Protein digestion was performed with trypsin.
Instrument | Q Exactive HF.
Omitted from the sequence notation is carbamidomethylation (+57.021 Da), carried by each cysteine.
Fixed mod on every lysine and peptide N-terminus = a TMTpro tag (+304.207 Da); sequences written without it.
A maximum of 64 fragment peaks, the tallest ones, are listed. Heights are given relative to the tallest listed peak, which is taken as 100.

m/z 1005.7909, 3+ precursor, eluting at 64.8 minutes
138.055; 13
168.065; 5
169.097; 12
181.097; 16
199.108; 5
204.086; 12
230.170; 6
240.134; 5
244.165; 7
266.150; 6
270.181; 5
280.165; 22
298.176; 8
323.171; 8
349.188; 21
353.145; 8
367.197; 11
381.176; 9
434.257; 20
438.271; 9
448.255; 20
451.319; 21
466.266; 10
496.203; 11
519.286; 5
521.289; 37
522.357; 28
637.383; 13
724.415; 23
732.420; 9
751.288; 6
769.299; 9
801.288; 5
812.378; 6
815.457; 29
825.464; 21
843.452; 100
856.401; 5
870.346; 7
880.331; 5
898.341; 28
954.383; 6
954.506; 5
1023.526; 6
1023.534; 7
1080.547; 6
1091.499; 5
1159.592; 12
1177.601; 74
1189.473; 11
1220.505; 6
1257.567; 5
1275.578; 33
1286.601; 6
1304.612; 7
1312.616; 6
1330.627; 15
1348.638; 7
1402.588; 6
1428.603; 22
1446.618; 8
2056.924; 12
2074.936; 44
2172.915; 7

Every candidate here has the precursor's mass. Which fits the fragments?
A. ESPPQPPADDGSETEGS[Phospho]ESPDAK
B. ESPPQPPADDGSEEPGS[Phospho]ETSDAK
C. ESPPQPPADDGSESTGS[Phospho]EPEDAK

Answer B: ESPPQPPADDGSEEPGS[Phospho]ETSDAK. Matches among the b and y ions: 8 for A, 12 for B and 8 for C.

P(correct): 99%
Identified fragments: y1 = 451.32; y2 = 522.36; y3 = 637.38; y4 = 724.42; y5 = 825.46; y6 = 954.51; y9 = 1275.58; y15++ = 954.38; y18 = 2172.92; b1 = 434.26; b2 = 521.29; b5 = 843.45; y7-H3PO4 = 1023.53; y8-H3PO4 = 1080.55; y9-H3PO4 = 1177.60; y9-H2O = 1257.57; y18-H3PO4 = 2074.94; a5 = 815.46; int(PA) = 169.10; int(PPA) = 266.15; int(PPQ) = 323.17; int(PPAD) = 381.18; int(PPADD) = 496.20